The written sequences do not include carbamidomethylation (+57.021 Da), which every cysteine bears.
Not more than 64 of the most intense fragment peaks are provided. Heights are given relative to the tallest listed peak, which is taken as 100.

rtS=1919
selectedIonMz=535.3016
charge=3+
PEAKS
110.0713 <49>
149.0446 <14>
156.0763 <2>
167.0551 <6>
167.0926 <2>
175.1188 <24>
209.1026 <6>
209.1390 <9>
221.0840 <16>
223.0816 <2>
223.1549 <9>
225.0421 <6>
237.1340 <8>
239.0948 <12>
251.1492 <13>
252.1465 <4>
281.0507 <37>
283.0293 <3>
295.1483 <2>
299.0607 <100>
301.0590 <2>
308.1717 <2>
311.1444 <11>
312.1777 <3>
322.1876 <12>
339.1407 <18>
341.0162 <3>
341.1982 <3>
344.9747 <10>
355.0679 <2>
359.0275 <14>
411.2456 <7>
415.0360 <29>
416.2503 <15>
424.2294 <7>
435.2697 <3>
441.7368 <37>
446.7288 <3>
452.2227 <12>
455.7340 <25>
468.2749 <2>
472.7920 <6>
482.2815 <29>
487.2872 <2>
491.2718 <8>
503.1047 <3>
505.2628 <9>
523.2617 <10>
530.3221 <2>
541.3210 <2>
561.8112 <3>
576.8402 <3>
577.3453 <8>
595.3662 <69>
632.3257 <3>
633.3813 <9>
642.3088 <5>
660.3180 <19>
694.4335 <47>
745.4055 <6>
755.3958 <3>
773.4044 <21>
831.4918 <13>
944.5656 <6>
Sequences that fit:
* SGGHIAHLHVLAVHR (very high, 99%)
Modifications: none; Elemental formula: C71H114N26O17; Error: -1.6 ppm; Share of listed intensity explained: 59%; Bonds covered: 13 of 14; Protein match: Serotonin N-acetyltransferase (AANAT, Q16613); Residues: 114-128
Fragment annotation: {"175.1188": "y1", "312.1777": "y2", "411.2456": "y3", "482.2815": "y4", "595.3662": "y5", "694.4335": "y6", "831.4918": "y7", "416.2503": "y7^2", "472.7920": "y8^2", "541.3210": "y9^2", "576.8402": "y10^2", "633.3813": "y11^2", "468.2749": "y12^3", "487.2872": "y13^3", "339.1407": "b4", "452.2227": "b5", "523.2617": "b6", "660.3180": "b7", "773.4044": "b8", "455.7340": "b9^2", "561.8112": "b11^2", "295.1483": "y2-NH3", "642.3088": "b7-H2O", "755.3958": "b8-H2O", "446.7288": "b9-H2O^2", "311.1444": "a4", "424.2294": "a5", "632.3257": "a7", "745.4055": "a8", "209.1026": "int. AH", "209.1390": "int. HV-CO", "223.1549": "int. HI-CO", "237.1340": "int. HV", "251.1492": "int. HI", "308.1717": "int. GHI", "322.1876": "int. HIA", "435.2697": "int. IAHL", "110.0713": "imm H"}

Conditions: The material is from Homo sapiens. Enzymatic digestion was performed using trypsin. Fragmentation: HCD.